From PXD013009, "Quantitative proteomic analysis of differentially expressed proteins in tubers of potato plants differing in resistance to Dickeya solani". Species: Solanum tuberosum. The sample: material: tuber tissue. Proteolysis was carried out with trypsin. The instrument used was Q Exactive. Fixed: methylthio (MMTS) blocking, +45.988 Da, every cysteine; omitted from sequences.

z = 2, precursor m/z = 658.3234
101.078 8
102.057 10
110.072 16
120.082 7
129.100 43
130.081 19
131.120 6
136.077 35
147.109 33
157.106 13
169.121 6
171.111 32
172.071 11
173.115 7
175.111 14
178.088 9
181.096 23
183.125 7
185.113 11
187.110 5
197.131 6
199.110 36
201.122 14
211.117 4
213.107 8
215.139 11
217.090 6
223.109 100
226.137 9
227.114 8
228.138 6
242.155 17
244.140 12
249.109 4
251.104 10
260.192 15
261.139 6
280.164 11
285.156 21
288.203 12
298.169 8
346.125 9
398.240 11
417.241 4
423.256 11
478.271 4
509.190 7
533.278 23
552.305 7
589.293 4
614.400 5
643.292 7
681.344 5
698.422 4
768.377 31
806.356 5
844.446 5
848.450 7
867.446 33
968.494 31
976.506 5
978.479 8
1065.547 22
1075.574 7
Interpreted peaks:
y3 +YLK	423.256
y4 +E	552.305
y5 +E	681.344
y6 +S	768.377
y7 +V	867.446
y8 +T	968.494
y9 +P	1065.547
y9 2+	533.278
b2 +SY	251.104
a2	223.109
SEE internal	346.125
SEEY internal	509.190
PTVSEE internal	643.292
imm Y	136.077
Ranked matches:
1) SYPTVSEEYLK - 0.99
Modified residues: none; Theoretical neutral mass: 1314.6343 Da; Intensity explained: 37%; Observed mass: 1314.632 Da; Order not shown by the fragments: S1-Y2, Y9-K11